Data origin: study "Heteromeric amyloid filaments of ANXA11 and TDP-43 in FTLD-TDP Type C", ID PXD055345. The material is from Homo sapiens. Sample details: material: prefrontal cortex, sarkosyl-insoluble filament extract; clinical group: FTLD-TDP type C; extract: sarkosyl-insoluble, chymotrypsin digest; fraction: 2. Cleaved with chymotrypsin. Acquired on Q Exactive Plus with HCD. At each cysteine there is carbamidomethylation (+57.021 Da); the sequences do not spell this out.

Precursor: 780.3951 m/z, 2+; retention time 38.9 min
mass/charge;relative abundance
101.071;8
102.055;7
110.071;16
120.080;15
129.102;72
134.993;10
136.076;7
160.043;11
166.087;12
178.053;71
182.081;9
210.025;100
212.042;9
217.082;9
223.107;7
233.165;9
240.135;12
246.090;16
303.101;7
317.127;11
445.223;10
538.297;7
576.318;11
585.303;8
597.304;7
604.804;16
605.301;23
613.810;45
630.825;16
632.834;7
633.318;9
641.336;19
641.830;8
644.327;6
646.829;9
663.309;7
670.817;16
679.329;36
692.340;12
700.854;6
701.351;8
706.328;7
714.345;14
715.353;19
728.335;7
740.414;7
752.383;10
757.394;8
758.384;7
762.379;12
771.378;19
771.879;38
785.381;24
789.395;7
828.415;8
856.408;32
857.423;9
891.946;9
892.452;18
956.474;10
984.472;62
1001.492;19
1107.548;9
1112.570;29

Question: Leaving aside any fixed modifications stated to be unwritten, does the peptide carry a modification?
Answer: None to report.

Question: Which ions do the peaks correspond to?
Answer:
576.318 y5
585.303 b5
714.345 b6 +E
785.381 b7 +A
856.408 b8 +A
984.472 b9 +Q
1112.570 b10 +K
613.810 b11^2+ +N
679.329 b12^2+ +M
758.384 y7-NH3
604.804 b11-H2O^2+
605.301 b11-NH3^2+
670.817 b12-NH3^2+
706.328 b13-NH3^2+
956.474 a9
771.879 parent-NH3^2+
317.127 internal NMA
445.223 internal KNMA
101.071 imm(Q)
102.055 imm(E)

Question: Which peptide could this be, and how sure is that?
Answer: ARVEEEAAQKNMAL
P(correct): 99%

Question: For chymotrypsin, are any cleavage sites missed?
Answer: Missed sites: 0.